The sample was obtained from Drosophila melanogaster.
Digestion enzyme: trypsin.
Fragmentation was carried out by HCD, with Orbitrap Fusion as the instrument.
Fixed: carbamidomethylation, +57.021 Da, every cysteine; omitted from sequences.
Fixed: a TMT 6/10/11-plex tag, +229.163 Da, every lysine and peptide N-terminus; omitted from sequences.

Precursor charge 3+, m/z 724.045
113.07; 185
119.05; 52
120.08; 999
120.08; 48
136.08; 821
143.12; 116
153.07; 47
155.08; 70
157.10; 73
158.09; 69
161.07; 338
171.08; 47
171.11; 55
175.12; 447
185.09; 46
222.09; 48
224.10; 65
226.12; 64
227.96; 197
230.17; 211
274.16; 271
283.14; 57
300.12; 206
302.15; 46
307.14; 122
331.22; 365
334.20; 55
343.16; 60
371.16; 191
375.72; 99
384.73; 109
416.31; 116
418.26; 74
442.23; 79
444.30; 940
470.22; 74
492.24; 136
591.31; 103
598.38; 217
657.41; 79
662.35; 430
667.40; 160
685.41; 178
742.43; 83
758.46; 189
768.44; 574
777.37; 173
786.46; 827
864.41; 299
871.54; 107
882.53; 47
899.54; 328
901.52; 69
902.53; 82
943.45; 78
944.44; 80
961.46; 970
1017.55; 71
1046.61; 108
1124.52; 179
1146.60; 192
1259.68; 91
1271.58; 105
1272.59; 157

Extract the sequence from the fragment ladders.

Precursor m/z 724.045, charge 3+, neutral mass 2169.113 Da.

y series, C-terminal residue first, counted from water plus a proton (19.018):
y1 175.12: +156.10 = R
y(n) 492.24: +317.12 = possibly M + W (order not shown)
y(n) 591.31: +99.07 = V
y(n) 662.35: +71.04 = A
y(n) 777.37: +115.02 = D
y(n) 864.41: +87.04 = S
y(n) 961.46: +97.05 = P
y(n) 1124.52: +163.06 = Y
y(n) 1271.58: +147.06 = F
End of the y ladder to MH+: 898.54 = a stretch that the mass alone does not identify

b ladder from the N-terminus, baseline proton = 1.007:
b1 331.22: +330.21 = T with the terminal +229.16
b2 444.30: +113.08 = L/I
b4 598.38: +154.08 = possibly G + P (order not shown)
b5 685.41: +87.03 = S
b6 786.46: +101.05 = T
b7 899.54: +113.08 = L/I
b8 1046.61: +147.07 = F

Result: TL<gap 154.08>STLFYPSDAV<gap 317.12>R, incomplete where a mass is shown. Leu and Ile weigh the same, so both are written L.

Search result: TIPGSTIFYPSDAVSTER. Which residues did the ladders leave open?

154.08 = PG (calculated 154.074)
317.12 = STE (calculated 317.122)
The peptide's calculated mass is 2169.116 Da.

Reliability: almost certain
Interpreted peaks: 120.08 (Imm-F), 136.08 (Imm-Y), 143.12 (int AV-CO), 155.08 (int PG), 157.10 (int PS-CO), 158.09 (y1-NH3), 171.11 (int AV), 175.12 (y1), 185.09 (int PS), 230.17 (whole tag), 300.12 (int PSD), 331.22 (b1), 343.16 (int PGST), 371.16 (int PSDA), 416.31 (a2), 444.30 (b2), 470.22 (int PSDAV), 492.24 (y4), 591.31 (y5), 598.38 (b4), 657.41 (a5), 662.35 (y6), 667.40 (b5-H2O), 685.41 (b5), 758.46 (a6), 768.44 (b6-H2O), 777.37 (y7), 786.46 (b6), 864.41 (y8), 871.54 (a7), 899.54 (b7), 943.45 (y9-H2O), 944.44 (y9-NH3), 961.46 (y9), 1046.61 (b8), 1124.52 (y10), 1271.58 (y11), 1272.59 (y11 iso1)